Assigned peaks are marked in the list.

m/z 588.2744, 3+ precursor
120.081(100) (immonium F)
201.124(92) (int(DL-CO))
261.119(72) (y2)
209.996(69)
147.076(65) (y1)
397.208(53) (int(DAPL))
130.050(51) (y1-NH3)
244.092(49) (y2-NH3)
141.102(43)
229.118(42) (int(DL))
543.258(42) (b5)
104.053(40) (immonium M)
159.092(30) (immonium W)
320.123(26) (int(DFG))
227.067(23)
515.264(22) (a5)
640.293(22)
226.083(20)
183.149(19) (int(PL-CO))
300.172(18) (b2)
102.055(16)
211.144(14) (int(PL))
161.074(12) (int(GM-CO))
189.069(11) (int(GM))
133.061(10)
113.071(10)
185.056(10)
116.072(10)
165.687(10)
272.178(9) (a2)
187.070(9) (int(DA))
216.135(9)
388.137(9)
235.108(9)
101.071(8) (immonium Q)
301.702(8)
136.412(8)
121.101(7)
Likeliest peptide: LWGDAPLADLDFGMNQ, 0.90
PTMs: none
Chemical formula: C79H115N19O25S
Bonds covered: 4 of 15
Precursor neutral mass: 1761.801 Da

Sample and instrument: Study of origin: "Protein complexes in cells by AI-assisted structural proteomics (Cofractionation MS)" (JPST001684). Source species: Bacillus subtilis subsp. subtilis str. 168. Proteolysis was carried out with trypsin. MS/MS acquired on Q Exactive.